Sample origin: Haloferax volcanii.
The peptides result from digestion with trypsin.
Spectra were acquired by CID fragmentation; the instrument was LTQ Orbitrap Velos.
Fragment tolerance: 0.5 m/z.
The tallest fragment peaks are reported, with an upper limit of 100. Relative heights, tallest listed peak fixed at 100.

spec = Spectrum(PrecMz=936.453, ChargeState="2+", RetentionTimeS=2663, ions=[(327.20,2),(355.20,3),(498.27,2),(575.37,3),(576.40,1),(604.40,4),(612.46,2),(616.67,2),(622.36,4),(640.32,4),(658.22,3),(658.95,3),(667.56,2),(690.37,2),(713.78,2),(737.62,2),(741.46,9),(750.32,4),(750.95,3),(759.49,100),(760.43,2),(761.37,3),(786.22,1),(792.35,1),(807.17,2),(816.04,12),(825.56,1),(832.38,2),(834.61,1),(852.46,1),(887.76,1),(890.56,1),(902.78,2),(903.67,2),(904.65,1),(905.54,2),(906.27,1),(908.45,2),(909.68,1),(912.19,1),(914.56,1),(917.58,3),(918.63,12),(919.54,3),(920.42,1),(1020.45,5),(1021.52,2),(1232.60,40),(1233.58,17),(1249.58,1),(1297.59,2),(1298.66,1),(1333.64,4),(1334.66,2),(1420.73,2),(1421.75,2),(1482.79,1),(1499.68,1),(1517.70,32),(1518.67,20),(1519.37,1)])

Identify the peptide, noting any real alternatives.
AGLLPSTPDTSAADESSPR
Est. probability: 99%
Other contenders: -

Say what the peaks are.
327.20 a4 | 355.20 b4 | 575.37 y5 | 576.40 y5 iso1 | 622.36 b7-H2O | 640.32 b7 | 658.22 y13-H2O++ | 690.37 y6 | 750.32 y15-H2O++ | 759.49 y15++ | 761.37 y7 | 816.04 y16++ | 832.38 y8 | 852.46 b9 | 1020.45 y10 | 1021.52 y10 iso1 | 1232.60 y12 | 1233.58 y12 iso1 | 1297.59 b14 | 1298.66 b14 iso1 | 1333.64 y13 | 1334.66 y13 iso1 | 1517.70 y15 | 1518.67 y15 iso1

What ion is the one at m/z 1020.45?
The signal at m/z 1020.45 corresponds to y10, namely the last 10 residues (TSAADESSPR), charge 1+.

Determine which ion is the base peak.
The signal at m/z 759.49 is annotated y15++: the last 15 residues (PSTPDTSAADESSPR), charge 2+.

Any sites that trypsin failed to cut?
Zero.